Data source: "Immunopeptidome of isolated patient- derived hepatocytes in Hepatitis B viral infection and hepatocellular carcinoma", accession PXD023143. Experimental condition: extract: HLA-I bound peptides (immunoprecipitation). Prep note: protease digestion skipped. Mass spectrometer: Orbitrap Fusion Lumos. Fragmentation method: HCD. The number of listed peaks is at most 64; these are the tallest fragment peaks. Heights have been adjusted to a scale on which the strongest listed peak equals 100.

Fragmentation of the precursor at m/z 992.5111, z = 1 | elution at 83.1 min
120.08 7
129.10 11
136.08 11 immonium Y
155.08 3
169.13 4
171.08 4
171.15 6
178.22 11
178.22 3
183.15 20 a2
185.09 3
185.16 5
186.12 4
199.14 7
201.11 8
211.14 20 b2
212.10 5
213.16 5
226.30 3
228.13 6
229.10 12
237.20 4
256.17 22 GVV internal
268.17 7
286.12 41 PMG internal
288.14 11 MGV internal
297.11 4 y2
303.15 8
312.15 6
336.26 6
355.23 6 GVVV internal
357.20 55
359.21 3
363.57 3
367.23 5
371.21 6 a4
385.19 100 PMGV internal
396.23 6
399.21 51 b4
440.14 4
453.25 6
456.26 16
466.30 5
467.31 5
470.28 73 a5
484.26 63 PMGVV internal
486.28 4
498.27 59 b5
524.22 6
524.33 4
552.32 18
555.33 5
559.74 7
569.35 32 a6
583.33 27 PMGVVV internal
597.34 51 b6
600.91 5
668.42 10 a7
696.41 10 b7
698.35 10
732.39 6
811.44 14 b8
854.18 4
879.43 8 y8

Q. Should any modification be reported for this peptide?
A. Negative.

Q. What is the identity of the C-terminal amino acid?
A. Y (tyrosine).

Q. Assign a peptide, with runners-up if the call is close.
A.
1. LPMGVVVDY - 99%

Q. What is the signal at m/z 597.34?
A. What appears at m/z 597.34 is b6, namely the first 6 residues (LPMGVV), charge 1+.

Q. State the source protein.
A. Nuclear pore complex protein Nup214 (NUP214, P35658), residues 361 to 369.